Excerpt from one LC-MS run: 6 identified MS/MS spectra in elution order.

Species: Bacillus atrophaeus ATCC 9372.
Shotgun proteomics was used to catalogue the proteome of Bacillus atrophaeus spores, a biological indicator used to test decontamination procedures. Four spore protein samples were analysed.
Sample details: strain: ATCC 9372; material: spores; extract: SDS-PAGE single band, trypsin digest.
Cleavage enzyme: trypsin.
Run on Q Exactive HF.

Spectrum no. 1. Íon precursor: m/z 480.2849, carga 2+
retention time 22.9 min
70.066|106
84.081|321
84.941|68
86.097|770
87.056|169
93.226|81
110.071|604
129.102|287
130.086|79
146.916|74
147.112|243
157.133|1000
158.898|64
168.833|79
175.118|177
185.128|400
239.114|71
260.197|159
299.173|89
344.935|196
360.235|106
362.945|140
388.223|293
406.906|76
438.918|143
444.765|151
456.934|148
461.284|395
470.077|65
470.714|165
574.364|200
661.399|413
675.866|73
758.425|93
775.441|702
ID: ALNSLTGKR
Estimated confidence: very strong, 99%
Intensity explained: 63%
Observed mass: 958.555 Da
Fragment assignments:
70.066|106 (unknown)
84.081|321 (imm. K-NH3)
84.941|68 (unknown)
86.097|770 (imm. L/I)
87.056|169 (imm. N)
93.226|81 (unknown)
110.071|604 (unknown)
129.102|287 (unknown)
130.086|79 (unknown)
146.916|74 (unknown)
147.112|243 (unknown)
157.133|1000 (a2)
158.898|64 (unknown)
168.833|79 (unknown)
175.118|177 (y1)
185.128|400 (b2)
239.114|71 (unknown)
260.197|159 (unknown)
299.173|89 (b3)
344.935|196 (unknown)
360.235|106 (y3)
362.945|140 (unknown)
388.223|293 (y7 2+)
406.906|76 (unknown)
438.918|143 (unknown)
444.765|151 (y8 2+)
456.934|148 (unknown)
461.284|395 (y4)
470.077|65 (unknown)
470.714|165 (unknown)
574.364|200 (y5)
661.399|413 (y6)
675.866|73 (unknown)
758.425|93 (unknown)
775.441|702 (y7)

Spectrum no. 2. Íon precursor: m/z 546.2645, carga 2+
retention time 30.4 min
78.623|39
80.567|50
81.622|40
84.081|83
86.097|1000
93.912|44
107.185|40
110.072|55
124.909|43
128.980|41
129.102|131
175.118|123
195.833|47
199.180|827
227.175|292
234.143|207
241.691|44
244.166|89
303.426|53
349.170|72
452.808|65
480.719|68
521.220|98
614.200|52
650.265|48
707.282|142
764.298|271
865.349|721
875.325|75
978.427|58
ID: LLTGGEGDDSK
Estimated confidence: very strong, 99%
Intensity explained: 82%
Observed mass: 1090.514 Da
Fragment assignments:
78.623|39 (unknown)
80.567|50 (unknown)
81.622|40 (unknown)
84.081|83 (imm. K-NH3)
86.097|1000 (imm. L/I)
93.912|44 (unknown)
107.185|40 (unknown)
110.072|55 (unknown)
124.909|43 (unknown)
128.980|41 (unknown)
129.102|131 (y1-H2O)
175.118|123 (unknown)
195.833|47 (unknown)
199.180|827 (a2)
227.175|292 (b2)
234.143|207 (y2)
241.691|44 (unknown)
244.166|89 (unknown)
303.426|53 (unknown)
349.170|72 (y3)
452.808|65 (unknown)
480.719|68 (y10-H2O 2+)
521.220|98 (y5)
614.200|52 (unknown)
650.265|48 (y6)
707.282|142 (y7)
764.298|271 (y8)
865.349|721 (y9)
875.325|75 (unknown)
978.427|58 (y10)

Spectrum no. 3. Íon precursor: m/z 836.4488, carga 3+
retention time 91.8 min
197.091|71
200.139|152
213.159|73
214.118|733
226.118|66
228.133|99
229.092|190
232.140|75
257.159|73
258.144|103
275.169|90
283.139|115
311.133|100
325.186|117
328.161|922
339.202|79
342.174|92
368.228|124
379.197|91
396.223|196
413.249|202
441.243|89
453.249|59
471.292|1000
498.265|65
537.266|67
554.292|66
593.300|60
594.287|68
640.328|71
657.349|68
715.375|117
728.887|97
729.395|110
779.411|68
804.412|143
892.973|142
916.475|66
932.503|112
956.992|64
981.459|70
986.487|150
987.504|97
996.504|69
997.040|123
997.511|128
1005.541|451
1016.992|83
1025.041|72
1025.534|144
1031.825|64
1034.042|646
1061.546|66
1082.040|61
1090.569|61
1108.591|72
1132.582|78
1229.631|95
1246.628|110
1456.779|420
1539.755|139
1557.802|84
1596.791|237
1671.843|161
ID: VNNIGPGAINTPINAEKFADPVQK
Estimated confidence: very strong, 99%
Intensity explained: 82%
Observed mass: 2506.325 Da
Fragment assignments:
197.091|71 (b2-NH3)
200.139|152 (int. NI-CO)
213.159|73 (unknown)
214.118|733 (b2)
226.118|66 (int. PGA)
228.133|99 (int. NI)
229.092|190 (int. NN)
232.140|75 (unknown)
257.159|73 (y2-H2O)
258.144|103 (y2-NH3)
275.169|90 (y2)
283.139|115 (int. GPGA)
311.133|100 (b3-NH3)
325.186|117 (int. PIN)
328.161|922 (b3)
339.202|79 (int. PGAI)
342.174|92 (int. NNI)
368.228|124 (unknown)
379.197|91 (unknown)
396.223|196 (int. PINA)
413.249|202 (a4)
441.243|89 (b4)
453.249|59 (unknown)
471.292|1000 (y4)
498.265|65 (b5)
537.266|67 (unknown)
554.292|66 (int. PGAINT)
593.300|60 (unknown)
594.287|68 (unknown)
640.328|71 (y6-NH3)
657.349|68 (y6)
715.375|117 (unknown)
728.887|97 (y13 2+)
729.395|110 (y13 2+ M+1)
779.411|68 (y14 2+)
804.412|143 (y7)
892.973|142 (y16 2+)
916.475|66 (unknown)
932.503|112 (y8)
956.992|64 (y18 2+)
981.459|70 (unknown)
986.487|150 (unknown)
987.504|97 (unknown)
996.504|69 (y19-H2O 2+)
997.040|123 (y19-NH3 2+)
997.511|128 (unknown)
1005.541|451 (y19 2+)
1016.992|83 (unknown)
1025.041|72 (y20-H2O 2+)
1025.534|144 (y20-NH3 2+)
1031.825|64 (unknown)
1034.042|646 (y20 2+)
1061.546|66 (y9)
1082.040|61 (unknown)
1090.569|61 (y21 2+)
1108.591|72 (b22-NH3 2+)
1132.582|78 (y10)
1229.631|95 (y11-NH3)
1246.628|110 (y11)
1456.779|420 (y13)
1539.755|139 (unknown)
1557.802|84 (y14)
1596.791|237 (unknown)
1671.843|161 (y15)

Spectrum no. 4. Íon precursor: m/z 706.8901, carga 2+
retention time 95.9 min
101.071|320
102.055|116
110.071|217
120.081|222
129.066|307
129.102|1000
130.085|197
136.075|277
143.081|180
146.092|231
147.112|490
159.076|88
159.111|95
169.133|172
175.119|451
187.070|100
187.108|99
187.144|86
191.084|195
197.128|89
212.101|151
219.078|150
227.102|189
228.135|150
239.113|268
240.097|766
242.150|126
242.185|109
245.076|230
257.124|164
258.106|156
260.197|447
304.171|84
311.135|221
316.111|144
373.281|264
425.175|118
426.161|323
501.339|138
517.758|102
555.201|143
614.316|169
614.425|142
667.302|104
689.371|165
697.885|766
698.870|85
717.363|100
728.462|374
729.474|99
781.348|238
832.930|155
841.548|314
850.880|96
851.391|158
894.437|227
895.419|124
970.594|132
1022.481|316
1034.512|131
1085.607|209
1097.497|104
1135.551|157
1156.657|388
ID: QQADELNLQILK
Estimated confidence: very strong, 99%
Intensity explained: 66%
Observed mass: 1411.766 Da
Fragment assignments:
101.071|320 (a1)
102.055|116 (imm. E)
110.071|217 (unknown)
120.081|222 (unknown)
129.066|307 (unknown)
129.102|1000 (y1-H2O)
130.085|197 (y1-NH3)
136.075|277 (unknown)
143.081|180 (unknown)
146.092|231 (unknown)
147.112|490 (y1)
159.076|88 (int. AD-CO)
159.111|95 (unknown)
169.133|172 (unknown)
175.119|451 (unknown)
187.070|100 (int. AD)
187.108|99 (unknown)
187.144|86 (unknown)
191.084|195 (unknown)
197.128|89 (unknown)
212.101|151 (unknown)
219.078|150 (unknown)
227.102|189 (unknown)
228.135|150 (int. LN)
239.113|268 (b2-H2O)
240.097|766 (b2-NH3)
242.150|126 (int. LQ)
242.185|109 (y2-H2O)
245.076|230 (int. DE)
257.124|164 (b2)
258.106|156 (unknown)
260.197|447 (y2)
304.171|84 (unknown)
311.135|221 (b3-NH3)
316.111|144 (int. ADE)
373.281|264 (y3)
425.175|118 (b4-H2O)
426.161|323 (b4-NH3)
501.339|138 (y4)
517.758|102 (unknown)
555.201|143 (b5-NH3)
614.316|169 (unknown)
614.425|142 (y5)
667.302|104 (b6-H2O)
689.371|165 (unknown)
697.885|766 (precursor-H2O 2+)
698.870|85 (unknown)
717.363|100 (unknown)
728.462|374 (y6)
729.474|99 (unknown)
781.348|238 (b7-H2O)
832.930|155 (unknown)
841.548|314 (y7)
850.880|96 (unknown)
851.391|158 (unknown)
894.437|227 (b8-H2O)
895.419|124 (b8-NH3)
970.594|132 (y8)
1022.481|316 (b9-H2O)
1034.512|131 (unknown)
1085.607|209 (y9)
1097.497|104 (unknown)
1135.551|157 (unknown)
1156.657|388 (y10)

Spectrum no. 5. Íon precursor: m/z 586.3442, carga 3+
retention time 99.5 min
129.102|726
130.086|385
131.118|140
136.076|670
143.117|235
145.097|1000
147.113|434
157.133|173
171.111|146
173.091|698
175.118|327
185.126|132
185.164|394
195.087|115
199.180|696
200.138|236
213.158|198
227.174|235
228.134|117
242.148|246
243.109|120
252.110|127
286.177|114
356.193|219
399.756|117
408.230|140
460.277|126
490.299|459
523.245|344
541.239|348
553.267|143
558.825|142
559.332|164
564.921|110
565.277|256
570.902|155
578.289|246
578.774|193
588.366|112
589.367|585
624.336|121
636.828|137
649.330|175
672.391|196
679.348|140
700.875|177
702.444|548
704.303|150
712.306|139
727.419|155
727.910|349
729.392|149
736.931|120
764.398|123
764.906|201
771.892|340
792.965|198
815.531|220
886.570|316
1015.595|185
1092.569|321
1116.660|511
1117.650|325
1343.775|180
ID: TALQNITEALIVSQKK
Estimated confidence: very strong, 99%
Intensity explained: 62%
Observed mass: 1756.011 Da
Fragment assignments:
129.102|726 (y1-H2O)
130.086|385 (y1-NH3)
131.118|140 (unknown)
136.076|670 (unknown)
143.117|235 (unknown)
145.097|1000 (a2)
147.113|434 (y1)
157.133|173 (int. AL-CO)
171.111|146 (unknown)
173.091|698 (b2)
175.118|327 (unknown)
185.126|132 (int. AL)
185.164|394 (int. IV-CO)
195.087|115 (unknown)
199.180|696 (int. LI-CO)
200.138|236 (int. NI-CO)
213.158|198 (int. IV)
227.174|235 (int. LI)
228.134|117 (int. NI)
242.148|246 (int. LQ)
243.109|120 (int. QN)
252.110|127 (unknown)
286.177|114 (b3)
356.193|219 (int. LQN)
399.756|117 (y7-NH3 2+)
408.230|140 (unknown)
460.277|126 (unknown)
490.299|459 (y4)
523.245|344 (unknown)
541.239|348 (unknown)
553.267|143 (unknown)
558.825|142 (y10 2+)
559.332|164 (y10 2+ M+1)
564.921|110 (unknown)
565.277|256 (unknown)
570.902|155 (unknown)
578.289|246 (unknown)
578.774|193 (unknown)
588.366|112 (unknown)
589.367|585 (y5)
624.336|121 (b6-NH3)
636.828|137 (unknown)
649.330|175 (unknown)
672.391|196 (y12 2+)
679.348|140 (unknown)
700.875|177 (unknown)
702.444|548 (y6)
704.303|150 (unknown)
712.306|139 (unknown)
727.419|155 (y13-H2O 2+)
727.910|349 (y13-NH3 2+)
729.392|149 (unknown)
736.931|120 (unknown)
764.398|123 (unknown)
764.906|201 (unknown)
771.892|340 (unknown)
792.965|198 (y14 2+)
815.531|220 (y7)
886.570|316 (y8)
1015.595|185 (y9)
1092.569|321 (unknown)
1116.660|511 (y10)
1117.650|325 (unknown)
1343.775|180 (y12)

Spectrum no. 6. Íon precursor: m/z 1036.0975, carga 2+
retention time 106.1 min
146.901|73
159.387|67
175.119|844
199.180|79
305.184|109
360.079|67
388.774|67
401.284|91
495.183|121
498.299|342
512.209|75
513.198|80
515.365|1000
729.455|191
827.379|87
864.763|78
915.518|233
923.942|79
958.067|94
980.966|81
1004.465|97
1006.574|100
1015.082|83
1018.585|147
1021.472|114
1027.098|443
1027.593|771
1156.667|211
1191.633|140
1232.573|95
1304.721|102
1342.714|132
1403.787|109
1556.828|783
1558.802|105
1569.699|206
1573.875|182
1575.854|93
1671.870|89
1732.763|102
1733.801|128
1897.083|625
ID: LIRDGIVIFEGEVDVLKR
Estimated confidence: strong, 90%
Intensity explained: 72%
Observed mass: 2070.180 Da
Fragment assignments:
146.901|73 (unknown)
159.387|67 (unknown)
175.119|844 (y1)
199.180|79 (a2)
305.184|109 (unknown)
360.079|67 (unknown)
388.774|67 (unknown)
401.284|91 (unknown)
495.183|121 (unknown)
498.299|342 (b4)
512.209|75 (unknown)
513.198|80 (unknown)
515.365|1000 (y4)
729.455|191 (y6)
827.379|87 (unknown)
864.763|78 (unknown)
915.518|233 (y8)
923.942|79 (unknown)
958.067|94 (unknown)
980.966|81 (unknown)
1004.465|97 (unknown)
1006.574|100 (unknown)
1015.082|83 (unknown)
1018.585|147 (unknown)
1021.472|114 (unknown)
1027.098|443 (precursor-H2O 2+)
1027.593|771 (precursor-NH3 2+)
1156.667|211 (b10)
1191.633|140 (y10)
1232.573|95 (unknown)
1304.721|102 (y11)
1342.714|132 (b12)
1403.787|109 (y12)
1556.828|783 (b14)
1558.802|105 (unknown)
1569.699|206 (unknown)
1573.875|182 (y14)
1575.854|93 (unknown)
1671.870|89 (y15-NH3)
1732.763|102 (unknown)
1733.801|128 (unknown)
1897.083|625 (b17)